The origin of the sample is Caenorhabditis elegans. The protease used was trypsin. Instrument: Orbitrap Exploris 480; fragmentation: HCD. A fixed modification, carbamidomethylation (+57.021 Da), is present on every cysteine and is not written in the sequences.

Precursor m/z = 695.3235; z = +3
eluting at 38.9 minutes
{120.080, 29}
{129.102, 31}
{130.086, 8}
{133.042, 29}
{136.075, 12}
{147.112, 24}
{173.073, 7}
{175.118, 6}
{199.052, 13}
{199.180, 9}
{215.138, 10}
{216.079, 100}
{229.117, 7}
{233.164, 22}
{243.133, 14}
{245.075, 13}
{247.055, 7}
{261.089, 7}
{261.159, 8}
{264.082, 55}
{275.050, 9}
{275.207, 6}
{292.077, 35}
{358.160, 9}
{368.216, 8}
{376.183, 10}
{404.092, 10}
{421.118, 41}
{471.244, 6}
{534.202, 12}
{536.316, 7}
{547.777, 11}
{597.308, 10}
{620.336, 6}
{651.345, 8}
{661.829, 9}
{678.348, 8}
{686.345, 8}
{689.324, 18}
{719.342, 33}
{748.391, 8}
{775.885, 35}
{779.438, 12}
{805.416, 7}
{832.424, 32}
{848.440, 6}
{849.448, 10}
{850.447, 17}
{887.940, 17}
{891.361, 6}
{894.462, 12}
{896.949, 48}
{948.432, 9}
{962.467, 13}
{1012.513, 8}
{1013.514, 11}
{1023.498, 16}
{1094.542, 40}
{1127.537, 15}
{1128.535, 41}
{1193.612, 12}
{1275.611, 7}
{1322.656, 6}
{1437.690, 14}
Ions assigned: 264.082 (a2), 896.949 (y15 2+), 421.118 (b3), 1094.542 (y9), 292.077 (b2), 775.885 (y13 2+), 719.342 (y12 2+), 832.424 (y14 2+), 129.102 (y1-H2O), 120.080 (imm. F), 133.042 (a1), 147.112 (y1), 689.324 (p-H2O 3+), 887.940 (y15-H2O 2+), 1023.498 (y8), 1437.690 (y12), 243.133 (EL internal), 245.075 (DE internal), 962.467 (y16 2+), 894.462 (y7), 1193.612 (y10), 534.202 (b4), 779.438 (y6), 547.777 (y9 2+), 597.308 (y10 2+), 215.138 (EL-CO internal), 358.160 (IDE internal), 661.829 (y11 2+), 651.345 (y5), 130.086 (y1-NH3), 536.316 (y4), 261.089 (ME internal), 229.117 (ID internal), 471.244 (ELID internal), 275.207 (y2), 1322.656 (y11), 891.361 (b7)
Proposed sequence: CMELIDEVAEDKDNFKK
Confidence in the match: 0.90
Modifications: only the fixed ones
Precursor mass error: -5.5 ppm
Cleavages seen: 15 of 16
Source protein: Heat shock protein 90 (hsp-90, Q18688)
Species: Caenorhabditis elegans
Stretches of unproven order: N14-F15